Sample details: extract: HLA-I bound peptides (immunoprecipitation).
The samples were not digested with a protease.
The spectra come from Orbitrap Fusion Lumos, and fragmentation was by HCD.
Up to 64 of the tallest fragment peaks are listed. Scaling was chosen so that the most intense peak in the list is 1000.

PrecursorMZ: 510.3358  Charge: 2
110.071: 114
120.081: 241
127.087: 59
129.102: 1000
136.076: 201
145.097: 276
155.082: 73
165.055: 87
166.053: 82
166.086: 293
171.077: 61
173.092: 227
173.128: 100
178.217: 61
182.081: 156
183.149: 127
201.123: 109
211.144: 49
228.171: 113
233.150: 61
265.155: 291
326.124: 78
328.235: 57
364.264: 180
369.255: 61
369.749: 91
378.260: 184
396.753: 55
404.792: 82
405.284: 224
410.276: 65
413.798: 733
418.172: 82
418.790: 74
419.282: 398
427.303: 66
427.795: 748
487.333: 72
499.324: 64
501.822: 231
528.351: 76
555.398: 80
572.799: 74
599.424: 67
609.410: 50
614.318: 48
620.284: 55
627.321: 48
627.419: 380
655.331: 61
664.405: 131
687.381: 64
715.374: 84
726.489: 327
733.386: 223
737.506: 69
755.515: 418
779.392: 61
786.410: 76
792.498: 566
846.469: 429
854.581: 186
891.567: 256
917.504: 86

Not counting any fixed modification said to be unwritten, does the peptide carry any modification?
No, none.

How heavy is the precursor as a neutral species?
The value is 1018.657 Da, the product of (m/z − 1.00728) and 2.

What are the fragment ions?
y1 +F 166.086, y2 +V 265.155, y6 664.405, y7 +K 792.498, y7++ 396.753, y8 +V 891.567, b2 +KV 228.171, b4 +KA 427.303, b5 +K 555.398, b7 +SI 755.515, b7++ 378.260, b8 +V 854.581, b8++ 427.795, b2-NH3 211.144, b4-NH3 410.276, b7-H2O 737.506, b7-H2O++ 369.255, b7-NH3++ 369.749, b8-H2O++ 418.790, b8-NH3++ 419.282, precursor-NH3++ 501.822, int SI-CO 173.128, int SI 201.123, int KAK 328.235, imm(F) 120.081

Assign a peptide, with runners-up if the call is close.
KVKAKSIVF
Est. probability: 0.99
Apparently also in the isolation window: TAIERSQTL (2+, m/z 509.78): b2 173.092, y2 233.150, y6 733.386, b7 786.410, y7 846.469, y8 917.504